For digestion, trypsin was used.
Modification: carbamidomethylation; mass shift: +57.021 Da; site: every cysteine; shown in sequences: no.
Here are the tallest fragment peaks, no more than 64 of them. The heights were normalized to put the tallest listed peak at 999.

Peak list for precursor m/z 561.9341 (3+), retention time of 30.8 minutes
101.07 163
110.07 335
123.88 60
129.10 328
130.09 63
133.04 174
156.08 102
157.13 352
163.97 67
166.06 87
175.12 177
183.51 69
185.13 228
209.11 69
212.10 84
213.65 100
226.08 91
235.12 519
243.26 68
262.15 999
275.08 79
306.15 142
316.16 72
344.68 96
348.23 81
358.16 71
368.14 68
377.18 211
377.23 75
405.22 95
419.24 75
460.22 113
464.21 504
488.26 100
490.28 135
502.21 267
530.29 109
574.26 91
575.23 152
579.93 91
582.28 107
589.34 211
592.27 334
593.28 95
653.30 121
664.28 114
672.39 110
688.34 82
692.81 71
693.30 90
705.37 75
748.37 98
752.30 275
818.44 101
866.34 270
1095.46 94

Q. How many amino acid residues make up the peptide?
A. Length: 15 residues.

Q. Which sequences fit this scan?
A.
  IAPHAVTQNCQSDSR | high

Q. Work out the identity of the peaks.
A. [(175.12, "y1"), (262.15, "y2"), (377.18, "y3"), (464.21, "y4"), (592.27, "y5"), (752.30, "y6"), (866.34, "y7"), (1095.46, "y9"), (185.13, "b2"), (419.24, "b4"), (490.28, "b5"), (589.34, "b6"), (818.44, "b8"), (574.26, "y5-18"), (575.23, "y5-17"), (368.14, "y6-17^2+"), (692.81, "y12-18^2+"), (693.30, "y12-17^2+"), (672.39, "b7-18"), (157.13, "a2"), (235.12, "internal PH"), (275.08, "internal NC"), (306.15, "internal APH"), (101.07, "immonium Q"), (110.07, "immonium H"), (133.04, "immonium C(cam)")]

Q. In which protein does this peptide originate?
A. GTPase, IMAP family member 7 (Gimap7, Q8R379), residues 38 to 52.